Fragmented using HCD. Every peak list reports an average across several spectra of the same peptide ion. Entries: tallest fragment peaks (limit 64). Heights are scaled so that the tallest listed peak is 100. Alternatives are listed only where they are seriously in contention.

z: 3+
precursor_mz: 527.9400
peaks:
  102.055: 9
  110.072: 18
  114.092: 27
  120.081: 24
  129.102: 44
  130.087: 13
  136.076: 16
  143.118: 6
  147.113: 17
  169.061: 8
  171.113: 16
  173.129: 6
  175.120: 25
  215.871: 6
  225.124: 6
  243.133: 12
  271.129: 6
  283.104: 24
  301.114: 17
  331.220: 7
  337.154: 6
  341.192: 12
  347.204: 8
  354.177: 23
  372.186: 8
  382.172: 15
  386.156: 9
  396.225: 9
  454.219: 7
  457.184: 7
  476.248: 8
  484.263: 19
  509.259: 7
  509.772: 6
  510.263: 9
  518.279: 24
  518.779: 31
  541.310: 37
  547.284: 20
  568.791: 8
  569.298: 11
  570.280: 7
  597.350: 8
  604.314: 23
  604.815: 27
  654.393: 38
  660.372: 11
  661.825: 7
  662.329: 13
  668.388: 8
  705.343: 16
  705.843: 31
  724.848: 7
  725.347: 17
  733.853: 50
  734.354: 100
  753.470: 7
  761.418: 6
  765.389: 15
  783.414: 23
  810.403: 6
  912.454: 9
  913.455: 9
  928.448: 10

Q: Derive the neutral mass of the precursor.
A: The neutral mass is 1580.798 Da, from (m/z − 1.00728) × 3.

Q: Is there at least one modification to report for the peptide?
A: Yes. To report: carbamidomethylation on C6.

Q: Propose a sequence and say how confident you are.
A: KIFGNC[Carbamidomethyl]TTIATNNK (0.99)

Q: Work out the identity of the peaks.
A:
m/z 120.081: immonium F
m/z 129.102: y1-H2O
m/z 130.087: y1-NH3
m/z 147.113: y1
m/z 476.248: y4
m/z 509.259: b9-H2O^2
m/z 518.279: b9^2
m/z 518.779: b9^2+i
m/z 547.284: y5
m/z 604.314: b11^2
m/z 604.815: b11^2+i
m/z 660.372: y6
m/z 661.825: y12-H2O^2
m/z 761.418: y7

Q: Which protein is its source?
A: Ribosomal RNA large subunit methyltransferase G (rlmG, P42596), residues 352 to 365.